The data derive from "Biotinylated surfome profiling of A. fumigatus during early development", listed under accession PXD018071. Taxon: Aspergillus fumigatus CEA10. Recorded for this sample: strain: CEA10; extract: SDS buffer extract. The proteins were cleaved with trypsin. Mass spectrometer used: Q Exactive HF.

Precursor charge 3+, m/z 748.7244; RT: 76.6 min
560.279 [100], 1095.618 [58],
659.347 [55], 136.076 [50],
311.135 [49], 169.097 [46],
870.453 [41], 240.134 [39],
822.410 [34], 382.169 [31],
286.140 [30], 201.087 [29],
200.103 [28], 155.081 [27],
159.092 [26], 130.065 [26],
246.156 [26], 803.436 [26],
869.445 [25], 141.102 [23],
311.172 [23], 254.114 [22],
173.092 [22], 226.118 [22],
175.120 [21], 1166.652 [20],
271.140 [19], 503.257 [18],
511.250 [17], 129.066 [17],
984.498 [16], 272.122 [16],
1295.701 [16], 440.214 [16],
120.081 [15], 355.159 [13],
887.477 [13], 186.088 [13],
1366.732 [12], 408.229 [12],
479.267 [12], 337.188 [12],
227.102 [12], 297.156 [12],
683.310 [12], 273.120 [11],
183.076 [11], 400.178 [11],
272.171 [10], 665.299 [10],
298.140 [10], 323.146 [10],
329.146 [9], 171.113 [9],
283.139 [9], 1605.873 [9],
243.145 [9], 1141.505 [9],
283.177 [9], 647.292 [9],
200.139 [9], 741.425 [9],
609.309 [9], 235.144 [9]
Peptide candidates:
#1 EAAGAAPAPAAAEAPKEEVQLPR, probability 0.99
Formula: C97H158N28O33
Precursor mass error: -1.4 ppm
Explained intensity: 45%
Bonds covered: 14 of 22
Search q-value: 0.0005
Neutral mass: 2243.151 Da
Residues the ladder does not order: E1-A2, P7-A8, P9-A11, P15-K16, E18-L21
Marked peaks: 175.120 -> y1 | 272.171 -> y2 | 741.425 -> y6 | 870.453 -> y7 | 1095.618 -> y9 | 1166.652 -> y10 | 1295.701 -> y11 | 1366.732 -> y12 | 1605.873 -> y15 | 803.436 -> y15^2 | 887.477 -> y17^2 | 201.087 -> b2 | 272.122 -> b3 | 329.146 -> b4 | 400.178 -> b5 | 183.076 -> b2-H2O | 254.114 -> b3-H2O | 311.135 -> b4-H2O | 382.169 -> b5-H2O | 173.092 -> a2 | 200.103 -> int(AAG) | 240.134 -> int(AAP) | 271.140 -> int(AAGA) | 297.156 -> int(GAAP) | 298.140 -> int(EAP) | 311.172 -> int(AAPA) | 337.188 -> int(APAP) | 440.214 -> int(PAAAE) | 511.250 -> int(PAAAEA)